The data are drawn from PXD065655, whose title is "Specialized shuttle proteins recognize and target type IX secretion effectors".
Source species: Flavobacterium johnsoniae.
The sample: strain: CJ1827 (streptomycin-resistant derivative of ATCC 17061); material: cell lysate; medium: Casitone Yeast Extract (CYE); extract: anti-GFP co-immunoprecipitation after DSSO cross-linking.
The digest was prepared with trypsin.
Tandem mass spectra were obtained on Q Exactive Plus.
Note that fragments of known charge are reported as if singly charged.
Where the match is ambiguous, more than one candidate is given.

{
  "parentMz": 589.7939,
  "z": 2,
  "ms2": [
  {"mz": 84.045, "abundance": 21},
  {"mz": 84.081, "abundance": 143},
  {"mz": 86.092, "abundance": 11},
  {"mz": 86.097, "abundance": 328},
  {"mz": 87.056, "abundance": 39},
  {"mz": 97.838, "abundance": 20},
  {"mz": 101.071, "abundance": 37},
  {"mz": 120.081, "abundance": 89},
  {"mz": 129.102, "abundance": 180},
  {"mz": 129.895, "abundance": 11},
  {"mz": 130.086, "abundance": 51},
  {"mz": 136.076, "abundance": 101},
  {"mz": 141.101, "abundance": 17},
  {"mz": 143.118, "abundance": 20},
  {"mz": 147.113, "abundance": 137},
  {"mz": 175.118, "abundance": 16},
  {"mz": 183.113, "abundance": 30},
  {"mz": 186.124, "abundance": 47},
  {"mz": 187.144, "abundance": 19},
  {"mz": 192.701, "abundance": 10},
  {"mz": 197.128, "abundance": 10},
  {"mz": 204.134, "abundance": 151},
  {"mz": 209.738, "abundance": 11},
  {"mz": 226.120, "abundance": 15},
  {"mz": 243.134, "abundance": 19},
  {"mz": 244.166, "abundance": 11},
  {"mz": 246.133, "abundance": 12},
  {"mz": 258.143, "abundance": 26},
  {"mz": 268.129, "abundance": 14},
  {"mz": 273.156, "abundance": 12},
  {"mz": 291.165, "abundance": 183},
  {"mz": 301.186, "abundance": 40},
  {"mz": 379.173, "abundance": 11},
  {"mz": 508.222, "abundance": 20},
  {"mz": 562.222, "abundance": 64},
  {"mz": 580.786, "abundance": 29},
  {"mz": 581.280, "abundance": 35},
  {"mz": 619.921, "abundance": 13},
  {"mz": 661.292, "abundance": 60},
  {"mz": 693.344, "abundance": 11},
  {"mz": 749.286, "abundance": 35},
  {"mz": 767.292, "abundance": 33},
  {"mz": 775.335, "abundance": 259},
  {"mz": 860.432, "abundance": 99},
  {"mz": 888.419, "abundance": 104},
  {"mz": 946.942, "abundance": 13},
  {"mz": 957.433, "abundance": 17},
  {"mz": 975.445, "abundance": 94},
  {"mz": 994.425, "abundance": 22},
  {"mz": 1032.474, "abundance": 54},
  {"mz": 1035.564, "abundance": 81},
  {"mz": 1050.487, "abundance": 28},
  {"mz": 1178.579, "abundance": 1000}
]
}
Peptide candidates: {"[+27.9949]-DRFDVNISGK": "75%"}
Measured neutral mass: 1177.573 Da
Assignments:
ion	m/z
parent	1178.579
imm L/I	86.097
b6	775.335
y3	291.165
y1-18	129.102
y2	204.134
imm K-17	84.081
y1	147.113
b7	888.419
b8	975.445
imm F	120.081
y9	1035.564
b4	562.222
b5	661.292
b9	1032.474
y1-17	130.086
y2-18	186.124
imm N	87.056
parent-17(2+)	581.280
parent-18(2+)	580.786
int ISG	258.143
b9-17(2+)	508.222
b8-18	957.433
y3-18	273.156